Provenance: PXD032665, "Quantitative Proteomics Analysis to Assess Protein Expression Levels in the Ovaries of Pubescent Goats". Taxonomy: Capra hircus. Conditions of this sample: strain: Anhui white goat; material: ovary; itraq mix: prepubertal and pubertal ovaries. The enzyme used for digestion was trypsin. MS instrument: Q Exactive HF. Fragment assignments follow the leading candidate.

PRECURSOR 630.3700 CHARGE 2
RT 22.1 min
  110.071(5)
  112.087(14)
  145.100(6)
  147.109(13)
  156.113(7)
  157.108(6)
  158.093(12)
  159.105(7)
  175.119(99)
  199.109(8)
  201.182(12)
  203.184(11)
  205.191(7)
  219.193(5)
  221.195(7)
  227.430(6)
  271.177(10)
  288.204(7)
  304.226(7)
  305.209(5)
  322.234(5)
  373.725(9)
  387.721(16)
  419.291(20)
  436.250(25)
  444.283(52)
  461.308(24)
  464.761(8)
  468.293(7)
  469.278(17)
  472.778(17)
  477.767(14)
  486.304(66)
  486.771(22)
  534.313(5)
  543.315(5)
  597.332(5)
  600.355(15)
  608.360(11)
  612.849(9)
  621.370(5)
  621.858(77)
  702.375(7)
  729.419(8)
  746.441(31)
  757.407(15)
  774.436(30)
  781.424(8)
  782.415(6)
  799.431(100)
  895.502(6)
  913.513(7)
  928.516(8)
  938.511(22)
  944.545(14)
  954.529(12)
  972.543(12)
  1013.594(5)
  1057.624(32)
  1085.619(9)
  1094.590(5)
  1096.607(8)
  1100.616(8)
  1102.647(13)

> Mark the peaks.
ion	m/z
R-NH3 immonium	112.087
y1-H2O	157.108
y1-NH3	158.093
y1	175.119
int(PT)	199.109
y2-NH3	271.177
y2	288.204
b4 2+	387.721
b5 2+	436.250
b1	461.308
y4-H2O	468.293
y4-NH3	469.278
b6-H2O 2+	477.767
y4	486.304
b6 2+	486.771
b7-H2O 2+	534.313
b7 2+	543.315
y5-H2O	597.332
prec-H2O 2+	621.370
prec-NH3 2+	621.858
y6	702.375
a4	746.441
b4-NH3	757.407
b4	774.436
y7-H2O	781.424
y7-NH3	782.415
y7	799.431
a6	944.545
b6-H2O	954.529
b6	972.543
a7	1057.624
b7	1085.619

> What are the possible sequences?
1. (+304.21)-RPSEPTLR - 98%

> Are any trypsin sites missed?
There are none.

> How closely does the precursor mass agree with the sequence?
From the calculated m/z, 630.3723, an error of -3.6 ppm follows.

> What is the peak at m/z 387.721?
The annotation at m/z 387.721 is b4 2+, which stands for the first 4 residues (RPSE), charge 2+.